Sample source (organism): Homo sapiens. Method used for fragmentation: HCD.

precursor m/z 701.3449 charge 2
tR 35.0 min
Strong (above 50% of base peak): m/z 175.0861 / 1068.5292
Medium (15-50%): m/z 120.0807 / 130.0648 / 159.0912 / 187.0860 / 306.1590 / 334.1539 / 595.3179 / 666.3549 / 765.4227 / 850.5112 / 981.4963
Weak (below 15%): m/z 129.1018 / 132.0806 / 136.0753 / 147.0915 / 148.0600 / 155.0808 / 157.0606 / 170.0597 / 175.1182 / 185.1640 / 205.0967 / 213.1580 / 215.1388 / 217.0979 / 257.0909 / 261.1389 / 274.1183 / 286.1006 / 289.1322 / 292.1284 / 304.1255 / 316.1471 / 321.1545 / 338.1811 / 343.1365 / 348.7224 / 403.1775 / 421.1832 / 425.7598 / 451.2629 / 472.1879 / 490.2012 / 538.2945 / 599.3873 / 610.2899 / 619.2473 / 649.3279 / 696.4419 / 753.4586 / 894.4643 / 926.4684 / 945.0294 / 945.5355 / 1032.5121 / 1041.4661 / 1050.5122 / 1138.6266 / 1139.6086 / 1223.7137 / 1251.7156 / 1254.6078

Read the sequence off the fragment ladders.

In neutral form, the 2+ precursor at m/z 701.3449 has a mass of 1400.675 Da.

y series, read from the C-terminus, beginning at water plus a proton (19.018):
y1 175.1182: +156.1004 = R
y2 338.1811: +163.0629 = Y
y3 451.2629: +113.0818 = L/I
y4 538.2945: +87.0316 = S
y5 595.3179: +57.0234 = G
y6 666.3549: +71.0370 = A
y7 765.4227: +99.0678 = V
y8 894.4643: +129.0416 = E
y9 981.4963: +87.0320 = S
y10 1068.5292: +87.0329 = S
y11 1254.6078: +186.0786 = W
MH+ - last y ion: 147.07 = F

b series, N-terminal end first, starting from the mass of a proton (1.007):
b2 334.1539: +333.1466 = a gap, perhaps F + W
b3 421.1832: +87.0293 = S

FWSSEVAGSLYR is the matched peptide, and its calculated mass is 1400.672 Da. The masses do not tell L from I, so that choice is not read from the ladders.

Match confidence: 0.99
Peak identities: 175.1182 -> y1; 338.1811 -> y2; 451.2629 -> y3; 538.2945 -> y4; 595.3179 -> y5; 666.3549 -> y6; 765.4227 -> y7; 894.4643 -> y8; 981.4963 -> y9; 1068.5292 -> y10; 1254.6078 -> y11; 334.1539 -> b2; 421.1832 -> b3; 321.1545 -> y2-NH3; 649.3279 -> y6-NH3; 1050.5122 -> y10-H2O; 316.1471 -> b2-H2O; 403.1775 -> b3-H2O; 619.2473 -> b5-H2O; 306.1590 -> a2; 274.1183 -> int. WS; 120.0807 -> immonium F; 136.0753 -> immonium Y; 159.0912 -> immonium W